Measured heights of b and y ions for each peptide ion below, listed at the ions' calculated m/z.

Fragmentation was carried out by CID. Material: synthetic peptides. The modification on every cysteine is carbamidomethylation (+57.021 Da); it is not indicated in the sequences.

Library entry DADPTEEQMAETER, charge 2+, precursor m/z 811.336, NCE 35
302.098	20	b3
304.162	10	y2
405.209	110	y3
500.199	10	b5
534.252	150	y4
605.289	140	y5
612.264	10	y10²⁺
629.241	80	b6
660.790	999	y11²⁺
718.304	280	y12²⁺
736.329	120	y6
753.822	10	y13²⁺
758.284	100	b7
864.388	110	y7
886.342	70	b8
993.431	170	y8
1017.383	100	b9
1088.420	100	b10
1122.473	60	y9
1217.463	120	b11
1223.521	20	y10
1318.510	20	b12
1320.574	70	y11
1447.553	20	b13

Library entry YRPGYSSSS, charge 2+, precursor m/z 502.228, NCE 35
193.082	50	y2
280.114	20	y3
319.158	20	b5²⁺
320.172	659	b2
362.674	20	b6²⁺
367.146	110	y4
406.190	70	b7²⁺
417.224	30	b3
420.696	50	y8²⁺
449.706	609	b8²⁺
474.246	80	b4
530.209	20	y5
587.231	50	y6
637.309	320	b5
684.284	999	y7
724.341	110	b6
811.373	160	b7
898.405	90	b8

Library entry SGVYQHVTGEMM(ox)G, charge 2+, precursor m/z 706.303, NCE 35
223.075	90	y2
244.129	20	b3
336.659	10	b6²⁺
354.115	230	y3
407.193	20	b4
436.717	10	b8²⁺
465.227	80	b9²⁺
483.158	30	y4
503.210	20	y9²⁺
529.749	40	b10²⁺
535.251	30	b5
540.179	200	y5
584.742	110	y10²⁺
595.269	150	b11²⁺
634.276	30	y11²⁺
641.227	210	y6
662.787	110	y12²⁺
668.787	999	b12²⁺
672.310	100	b6
740.295	40	y7
771.378	220	b7
872.426	400	b8
877.354	100	y8
929.448	90	b9
1005.413	50	y9
1058.490	559	b10
1168.476	60	y10
1189.531	290	b11

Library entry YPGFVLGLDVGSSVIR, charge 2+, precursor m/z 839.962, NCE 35
261.123	20	b2
318.145	30	b3
465.213	80	b4
474.303	40	y4
561.336	70	y5
564.282	190	b5
618.357	270	y6
677.366	230	b6
717.425	340	y7
734.387	80	b7
758.430	210	y15²⁺
832.452	310	y8
847.471	20	b8
945.536	170	y9
962.498	170	b9
1002.558	999	y10
1061.567	70	b10
1115.642	729	y11
1118.588	30	b11
1205.620	10	b12
1214.710	300	y12
1361.779	30	y13
1418.800	110	y14
1504.805	30	b15

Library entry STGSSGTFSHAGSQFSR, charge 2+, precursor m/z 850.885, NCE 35
262.151	70	y2
333.140	20	b4
409.219	70	y3
420.173	30	b5
445.217	40	y8²⁺
475.204	20	b10²⁺
477.194	70	b6
488.733	40	y9²⁺
510.723	50	b11²⁺
537.278	180	y4
539.233	20	b12²⁺
562.268	130	y10²⁺
578.242	90	b7
612.791	50	y11²⁺
624.310	210	y5
641.302	190	y12²⁺
646.779	60	b14²⁺
681.331	949	y6
684.818	260	y13²⁺
720.313	190	b15²⁺
725.310	100	b8
728.334	410	y14²⁺
752.369	999	y7
756.845	599	y15²⁺
763.829	50	b16²⁺
807.369	260	y16²⁺
812.342	110	b9
889.427	669	y8
949.401	290	b10
976.460	999	y9
1020.438	460	b11
1077.460	160	b12
1123.528	509	y10
1164.492	100	b13
1224.576	110	y11
1281.597	230	y12
1292.550	100	b14
1368.629	90	y13
1439.619	170	b15
1455.661	20	y14
1512.683	50	y15
1526.651	80	b16

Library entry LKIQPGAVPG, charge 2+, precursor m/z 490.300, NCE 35
173.092	440	y2
242.186	30	b2
272.160	100	y3
355.270	20	b3
404.258	20	b8²⁺
452.784	100	b9²⁺
483.329	80	b4
497.272	200	y6
580.382	10	b5
625.330	10	y7
708.440	130	b7
738.414	40	y8
807.509	999	b8